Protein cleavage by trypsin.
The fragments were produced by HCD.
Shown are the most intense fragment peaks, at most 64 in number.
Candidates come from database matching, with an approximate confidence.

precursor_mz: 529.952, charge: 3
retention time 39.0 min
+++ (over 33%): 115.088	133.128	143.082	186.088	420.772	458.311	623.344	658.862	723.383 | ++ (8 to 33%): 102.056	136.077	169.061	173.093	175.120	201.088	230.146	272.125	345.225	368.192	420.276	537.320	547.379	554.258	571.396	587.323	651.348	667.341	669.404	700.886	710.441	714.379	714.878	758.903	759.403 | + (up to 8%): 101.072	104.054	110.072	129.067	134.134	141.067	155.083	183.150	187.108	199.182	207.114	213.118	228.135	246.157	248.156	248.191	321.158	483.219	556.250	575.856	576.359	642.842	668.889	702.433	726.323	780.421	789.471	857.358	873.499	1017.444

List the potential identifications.
AAEAGDRQSMILVAR 99%

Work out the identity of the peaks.
  101.07 imm. Q
  102.06 imm. E
  104.05 imm. M
  115.09 a2
  129.07 internal AG
  143.08 b2
  173.09 internal AE-CO
  175.12 y1
  201.09 internal AE
  246.16 y2
  272.13 b3
  345.23 y3
  458.31 y4
  537.32 y9++
  571.40 y5
  623.34 y11++
  658.86 y12++
  702.43 y6
  714.38 y13-H2O++
  714.88 y13-H2O++ iso1
  723.38 y13++
  758.90 y14++
  759.40 y14++ iso1
  789.47 y7
  1017.44 b10

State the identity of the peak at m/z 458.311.
The ion y4 gives the peak at m/z 458.311; it corresponds to the last 4 residues (LVAR), charge 1+.